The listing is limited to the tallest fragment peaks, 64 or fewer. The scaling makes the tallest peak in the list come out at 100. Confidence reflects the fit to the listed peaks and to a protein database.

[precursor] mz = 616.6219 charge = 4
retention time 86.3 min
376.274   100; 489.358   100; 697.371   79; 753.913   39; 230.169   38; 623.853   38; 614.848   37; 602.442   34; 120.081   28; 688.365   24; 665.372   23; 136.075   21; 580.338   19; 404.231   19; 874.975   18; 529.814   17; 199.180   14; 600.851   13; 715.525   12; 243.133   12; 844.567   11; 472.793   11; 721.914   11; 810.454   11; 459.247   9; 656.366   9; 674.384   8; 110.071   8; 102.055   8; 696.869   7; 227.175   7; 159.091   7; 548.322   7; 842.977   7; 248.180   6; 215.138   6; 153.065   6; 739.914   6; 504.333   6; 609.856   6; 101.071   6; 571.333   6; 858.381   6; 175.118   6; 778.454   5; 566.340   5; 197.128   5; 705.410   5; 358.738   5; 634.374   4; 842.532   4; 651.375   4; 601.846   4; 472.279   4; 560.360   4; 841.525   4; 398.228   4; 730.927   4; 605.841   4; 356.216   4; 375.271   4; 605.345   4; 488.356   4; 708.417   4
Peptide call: [TMT6plex]-K[TMT6plex]EVENTSM[Oxidation]ILELIIK[TMT6plex]
Est. probability: 0.99
Modifications: a TMT 6/10/11-plex tag on the N-terminus, a TMT 6/10/11-plex tag on K1, oxidation on M8 and a TMT 6/10/11-plex tag on K15
Calculated monoisotopic mass: 2462.4638 Da
Explained intensity: 68%
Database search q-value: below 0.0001
Protein match: GTPase IMAP family member 4 (Gimap4, Q99JY3)
Stretches of unproven order: K1-E2, V3-E4
What each peak is: 102.055 -> imm. E | 199.180 -> int(IL-28) | 215.138 -> int(LE-28) | 227.175 -> int(IL) | 230.169 -> whole tag | 243.133 -> int(LE) | 356.216 -> int(ILE) | 358.738 -> b(2)^2+ | 376.274 -> y(1) | 472.793 -> b(4)^2+ | 489.358 -> y(2) | 529.814 -> b(5)^2+ | 571.333 -> b(6)-18^2+ | 580.338 -> b(6)^2+ | 602.442 -> y(3) | 614.848 -> b(7)-18^2+ | 623.853 -> b(7)^2+ | 688.365 -> b(8)-18^2+ | 697.371 -> b(8)^2+ | 715.525 -> y(4) | 753.913 -> b(9)^2+ | 810.454 -> b(10)^2+ | 844.567 -> y(5) | 874.975 -> b(11)^2+

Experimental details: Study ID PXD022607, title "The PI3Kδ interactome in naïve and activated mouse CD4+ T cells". Sample: Mus musculus. The enzyme used for digestion was trypsin. Spectra from Q Exactive Plus, fragmentation method HCD.